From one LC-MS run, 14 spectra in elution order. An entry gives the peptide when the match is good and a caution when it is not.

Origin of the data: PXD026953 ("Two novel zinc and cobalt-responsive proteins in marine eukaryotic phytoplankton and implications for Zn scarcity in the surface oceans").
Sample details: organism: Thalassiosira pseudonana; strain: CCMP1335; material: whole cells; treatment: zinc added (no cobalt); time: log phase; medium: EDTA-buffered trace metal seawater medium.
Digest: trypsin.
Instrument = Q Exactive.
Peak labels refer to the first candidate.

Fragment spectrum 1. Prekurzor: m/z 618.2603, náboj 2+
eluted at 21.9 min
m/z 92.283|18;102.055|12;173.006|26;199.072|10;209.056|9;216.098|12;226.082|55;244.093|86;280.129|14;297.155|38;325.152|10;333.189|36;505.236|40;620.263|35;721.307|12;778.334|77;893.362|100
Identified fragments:
* 893.362 = y7
* 244.093 = b2
* 226.082 = b2-18
* 325.152 = b3-18
* 216.098 = a2
* 102.055 = Imm-E
Hits:
  NEVC[Carbamidomethyl]NDKDLE | about even

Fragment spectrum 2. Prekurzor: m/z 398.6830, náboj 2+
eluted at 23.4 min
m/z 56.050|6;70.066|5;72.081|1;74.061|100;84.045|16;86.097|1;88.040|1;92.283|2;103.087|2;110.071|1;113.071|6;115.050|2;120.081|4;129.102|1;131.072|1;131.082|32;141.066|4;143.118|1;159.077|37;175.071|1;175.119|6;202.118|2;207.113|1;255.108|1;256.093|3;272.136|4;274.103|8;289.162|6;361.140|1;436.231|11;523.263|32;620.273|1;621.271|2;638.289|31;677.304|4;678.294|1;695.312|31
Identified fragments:
* 175.119 = y1
* 289.162 = y2
* 436.231 = y3
* 523.263 = y4
* 638.289 = y5
* 695.312 = y6
* 159.077 = b2
* 274.103 = b3
* 272.136 = y2-17
* 620.273 = y5-18
* 677.304 = y6-18
* 141.066 = b2-18
* 256.093 = b3-18
* 74.061 = a1
* 131.082 = a2
* 88.040 = Imm-D
* 120.081 = Imm-F
Hits:
  TGDSFNR | almost certain
Chemical formula: C32H49N11O13
Bonds covered: 6 of 6
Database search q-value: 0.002

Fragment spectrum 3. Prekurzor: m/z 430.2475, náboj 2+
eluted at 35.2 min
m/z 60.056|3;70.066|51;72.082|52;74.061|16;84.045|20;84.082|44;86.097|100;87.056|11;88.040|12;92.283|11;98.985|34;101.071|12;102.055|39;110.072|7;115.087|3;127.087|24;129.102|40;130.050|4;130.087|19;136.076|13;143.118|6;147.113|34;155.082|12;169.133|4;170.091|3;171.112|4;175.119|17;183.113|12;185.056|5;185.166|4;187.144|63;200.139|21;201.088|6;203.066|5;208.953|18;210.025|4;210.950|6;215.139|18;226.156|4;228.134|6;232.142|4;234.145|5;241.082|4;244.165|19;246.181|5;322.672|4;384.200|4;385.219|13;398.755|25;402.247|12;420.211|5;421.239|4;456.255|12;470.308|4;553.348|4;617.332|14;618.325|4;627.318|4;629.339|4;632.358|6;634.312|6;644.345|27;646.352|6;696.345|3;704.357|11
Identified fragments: no ion series assigned
Hits: unknown

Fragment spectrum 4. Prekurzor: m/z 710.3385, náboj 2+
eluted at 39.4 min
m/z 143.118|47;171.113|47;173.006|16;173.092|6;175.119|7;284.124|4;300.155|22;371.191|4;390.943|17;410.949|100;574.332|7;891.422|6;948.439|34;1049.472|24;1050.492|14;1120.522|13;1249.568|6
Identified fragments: no ion series assigned
Hits: unidentified

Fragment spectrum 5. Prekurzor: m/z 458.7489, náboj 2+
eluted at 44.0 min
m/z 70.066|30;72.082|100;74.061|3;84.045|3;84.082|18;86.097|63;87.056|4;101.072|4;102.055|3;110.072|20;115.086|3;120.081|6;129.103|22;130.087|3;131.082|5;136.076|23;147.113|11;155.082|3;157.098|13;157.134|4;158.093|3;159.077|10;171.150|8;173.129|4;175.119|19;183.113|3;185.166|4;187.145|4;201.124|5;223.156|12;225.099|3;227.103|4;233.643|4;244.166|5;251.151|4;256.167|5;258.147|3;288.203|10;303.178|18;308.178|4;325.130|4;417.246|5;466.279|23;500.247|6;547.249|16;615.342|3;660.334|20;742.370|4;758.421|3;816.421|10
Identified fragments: no ion series assigned
Hits: unknown

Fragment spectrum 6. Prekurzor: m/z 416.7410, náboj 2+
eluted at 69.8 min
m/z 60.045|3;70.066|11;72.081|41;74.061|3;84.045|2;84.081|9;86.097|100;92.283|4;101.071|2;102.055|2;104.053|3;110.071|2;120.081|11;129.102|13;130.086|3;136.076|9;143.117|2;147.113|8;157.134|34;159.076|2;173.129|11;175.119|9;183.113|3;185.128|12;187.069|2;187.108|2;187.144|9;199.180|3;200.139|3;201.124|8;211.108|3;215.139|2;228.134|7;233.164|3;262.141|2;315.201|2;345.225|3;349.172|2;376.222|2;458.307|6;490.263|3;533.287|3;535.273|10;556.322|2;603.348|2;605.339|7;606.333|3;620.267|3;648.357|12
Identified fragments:
* 147.113 = y1
* 262.141 = y2
* 349.172 = y3
* 535.273 = y5
* 648.357 = y6
* 185.128 = b2
* 129.102 = y1-18
* 130.086 = y1-17
* 157.134 = a2
* 173.129 = internal IS-28
* 183.113 = internal IS-18
* 187.108 = internal SV
* 201.124 = internal IS
* 60.045 = Imm-S
* 72.081 = Imm-V
* 84.081 = Imm-K-17
* 86.097 = Imm-L/I
Hits:
  ALISVSDK | more likely than not

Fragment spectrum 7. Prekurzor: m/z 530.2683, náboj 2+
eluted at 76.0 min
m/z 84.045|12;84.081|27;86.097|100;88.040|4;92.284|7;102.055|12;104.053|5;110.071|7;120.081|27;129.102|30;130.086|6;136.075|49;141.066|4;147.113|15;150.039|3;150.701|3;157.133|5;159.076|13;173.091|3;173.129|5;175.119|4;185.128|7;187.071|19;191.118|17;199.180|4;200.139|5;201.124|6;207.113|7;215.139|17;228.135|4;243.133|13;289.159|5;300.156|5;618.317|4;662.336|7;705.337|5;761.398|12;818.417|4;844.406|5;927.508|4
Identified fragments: no ion series assigned
Hits: none found

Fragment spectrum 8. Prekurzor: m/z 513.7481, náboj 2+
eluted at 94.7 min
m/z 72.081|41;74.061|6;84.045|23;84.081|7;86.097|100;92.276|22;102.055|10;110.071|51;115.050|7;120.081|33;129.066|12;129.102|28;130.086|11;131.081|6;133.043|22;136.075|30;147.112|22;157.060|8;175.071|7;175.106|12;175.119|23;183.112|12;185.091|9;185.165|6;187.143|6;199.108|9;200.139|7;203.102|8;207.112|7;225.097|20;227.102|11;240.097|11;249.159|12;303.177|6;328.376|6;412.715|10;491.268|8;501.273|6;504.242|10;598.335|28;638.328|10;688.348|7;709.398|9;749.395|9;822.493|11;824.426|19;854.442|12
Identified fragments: no ion series assigned
Hits: unidentified

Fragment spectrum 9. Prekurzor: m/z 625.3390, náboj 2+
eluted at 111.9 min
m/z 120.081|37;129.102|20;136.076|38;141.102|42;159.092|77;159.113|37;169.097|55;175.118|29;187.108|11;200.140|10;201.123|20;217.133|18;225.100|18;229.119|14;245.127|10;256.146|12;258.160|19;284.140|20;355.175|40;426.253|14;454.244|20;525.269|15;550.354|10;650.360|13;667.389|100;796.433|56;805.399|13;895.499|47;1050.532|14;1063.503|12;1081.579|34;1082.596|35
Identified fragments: no ion series assigned
Hits: no confident match

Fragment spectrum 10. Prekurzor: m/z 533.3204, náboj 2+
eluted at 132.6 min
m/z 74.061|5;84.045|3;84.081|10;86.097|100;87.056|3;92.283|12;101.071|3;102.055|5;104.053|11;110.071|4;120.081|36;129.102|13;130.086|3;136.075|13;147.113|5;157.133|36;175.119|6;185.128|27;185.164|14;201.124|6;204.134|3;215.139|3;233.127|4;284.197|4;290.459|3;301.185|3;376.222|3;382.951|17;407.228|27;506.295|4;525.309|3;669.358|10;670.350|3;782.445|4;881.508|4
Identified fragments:
* 147.113 = y1
* 407.228 = y3
* 506.295 = y4
* 669.358 = y5
* 782.445 = y6
* 881.508 = y7
* 185.128 = b2
* 284.197 = b3
* 129.102 = y1-18
* 130.086 = y1-17
* 157.133 = a2
* 376.222 = internal VIY
* 84.081 = Imm-K-17
* 86.097 = Imm-L/I
* 136.075 = Imm-Y
Hits:
  AIVIYVPYK | highly likely
Chemical formula: C54H84N10O12
Bonds covered: 6 of 8
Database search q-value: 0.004

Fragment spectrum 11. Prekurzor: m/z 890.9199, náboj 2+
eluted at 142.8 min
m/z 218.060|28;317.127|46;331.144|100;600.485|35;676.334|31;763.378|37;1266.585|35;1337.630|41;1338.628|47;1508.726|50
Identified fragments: no ion series assigned
Hits: none found

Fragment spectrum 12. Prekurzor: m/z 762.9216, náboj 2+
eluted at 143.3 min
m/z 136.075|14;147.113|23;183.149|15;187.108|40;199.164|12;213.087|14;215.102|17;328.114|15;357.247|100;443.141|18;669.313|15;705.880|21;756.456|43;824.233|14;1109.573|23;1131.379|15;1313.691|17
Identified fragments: no ion series assigned
Hits: no reliable match

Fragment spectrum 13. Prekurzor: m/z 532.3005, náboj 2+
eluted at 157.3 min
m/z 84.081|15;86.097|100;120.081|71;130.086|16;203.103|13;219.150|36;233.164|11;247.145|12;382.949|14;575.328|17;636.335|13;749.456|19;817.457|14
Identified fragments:
* 575.328 = y5
* 817.457 = y7
* 247.145 = b2
* 219.150 = a2
* 86.097 = Imm-L/I
* 120.081 = Imm-F
Hits:
  VFEIGPVFR | about even

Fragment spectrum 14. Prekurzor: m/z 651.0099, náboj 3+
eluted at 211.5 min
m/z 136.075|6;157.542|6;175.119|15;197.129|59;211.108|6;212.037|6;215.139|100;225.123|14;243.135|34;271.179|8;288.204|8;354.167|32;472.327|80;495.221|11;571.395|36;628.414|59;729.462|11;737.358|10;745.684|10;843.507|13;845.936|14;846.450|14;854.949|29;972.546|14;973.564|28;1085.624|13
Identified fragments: no ion series assigned
Hits: none found